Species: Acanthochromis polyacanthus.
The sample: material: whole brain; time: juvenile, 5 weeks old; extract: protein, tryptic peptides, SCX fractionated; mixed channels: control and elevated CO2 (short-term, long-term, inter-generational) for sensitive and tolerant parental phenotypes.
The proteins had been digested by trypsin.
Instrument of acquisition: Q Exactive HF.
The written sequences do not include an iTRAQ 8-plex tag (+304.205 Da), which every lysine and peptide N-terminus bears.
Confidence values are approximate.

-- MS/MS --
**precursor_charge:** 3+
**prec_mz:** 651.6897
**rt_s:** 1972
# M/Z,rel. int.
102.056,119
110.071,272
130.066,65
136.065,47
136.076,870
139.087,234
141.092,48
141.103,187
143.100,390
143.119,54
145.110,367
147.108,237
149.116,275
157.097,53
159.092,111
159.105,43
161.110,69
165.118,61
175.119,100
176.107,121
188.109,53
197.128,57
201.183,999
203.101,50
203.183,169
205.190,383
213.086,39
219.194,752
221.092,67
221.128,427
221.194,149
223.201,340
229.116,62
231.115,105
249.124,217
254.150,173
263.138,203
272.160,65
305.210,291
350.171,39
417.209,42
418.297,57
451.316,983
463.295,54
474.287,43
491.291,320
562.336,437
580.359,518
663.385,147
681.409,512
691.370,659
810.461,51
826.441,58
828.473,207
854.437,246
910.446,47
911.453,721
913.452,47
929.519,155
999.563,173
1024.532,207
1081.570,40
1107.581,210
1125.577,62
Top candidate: WAEYGLTFTEK
Confidence in the match: 99%
Lower-ranked matches: none found
Elemental formula: C78[13C]14H137N19[15N]2O25; Calculated monoisotopic mass: 1952.0505 Da; Mass error: -1.6 ppm; Matched intensity: 51%; Protein: Non-selective voltage-gated ion channel VDAC2 (A0A3Q1FK42); Taxon: Acanthochromis polyacanthus; Precursor neutral mass: 1952.047 Da; Order not fixed by the main ion series: A2-E3
Fragment assignments:
102.056 immonium E
136.076 immonium Y
159.092 immonium W
221.092 int. YG
221.128 int. TF-CO
249.124 int. TF
254.150 int. GLT-H2O
272.160 int. GLT
305.210 tag ion
350.171 int. TFT
451.316 y1
463.295 a1
491.291 b1
580.359 y2
681.409 y3
691.370 b3
810.461 y4-H2O
826.441 a4
828.473 y4
854.437 b4
911.453 b5
929.519 y5
1024.532 b6
1107.581 b7-H2O
1125.577 b7